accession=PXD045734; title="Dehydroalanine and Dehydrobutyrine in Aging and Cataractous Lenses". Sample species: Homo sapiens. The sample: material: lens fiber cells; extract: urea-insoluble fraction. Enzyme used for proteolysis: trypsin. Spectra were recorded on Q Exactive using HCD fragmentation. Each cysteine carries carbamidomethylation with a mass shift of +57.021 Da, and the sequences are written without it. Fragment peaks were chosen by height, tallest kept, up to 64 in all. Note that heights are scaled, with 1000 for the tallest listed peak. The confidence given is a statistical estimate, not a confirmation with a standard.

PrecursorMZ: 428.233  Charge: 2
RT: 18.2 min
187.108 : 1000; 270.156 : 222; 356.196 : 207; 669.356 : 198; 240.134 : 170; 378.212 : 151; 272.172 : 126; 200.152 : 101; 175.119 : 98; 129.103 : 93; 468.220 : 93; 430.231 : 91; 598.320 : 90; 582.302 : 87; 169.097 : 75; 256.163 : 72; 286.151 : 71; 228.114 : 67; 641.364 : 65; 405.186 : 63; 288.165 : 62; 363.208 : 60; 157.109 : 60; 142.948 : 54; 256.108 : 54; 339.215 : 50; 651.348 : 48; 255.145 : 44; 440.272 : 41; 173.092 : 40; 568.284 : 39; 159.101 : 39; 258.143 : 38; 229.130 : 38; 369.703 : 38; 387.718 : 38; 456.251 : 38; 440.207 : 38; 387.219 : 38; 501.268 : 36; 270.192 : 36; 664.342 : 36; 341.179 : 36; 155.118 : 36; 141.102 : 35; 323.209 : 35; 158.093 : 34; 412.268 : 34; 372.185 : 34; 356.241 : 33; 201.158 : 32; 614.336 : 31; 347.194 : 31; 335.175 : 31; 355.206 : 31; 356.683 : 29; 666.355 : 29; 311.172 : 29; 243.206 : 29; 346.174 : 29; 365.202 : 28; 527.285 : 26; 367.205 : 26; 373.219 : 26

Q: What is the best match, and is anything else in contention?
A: KTEAPAAPA
Probability correct: 0.98

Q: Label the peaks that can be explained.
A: y2-H2O 169.10 | y2 187.11 | y3-H2O 240.13 | y3 258.14 | y4-H2O 311.17 | b3-H2O 341.18 | b4 430.23 | b5 527.29 | b6 598.32 | a7 641.36 | b7-H2O 651.35 | b7 669.36

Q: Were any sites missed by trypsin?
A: The sequence shows 1: after K1.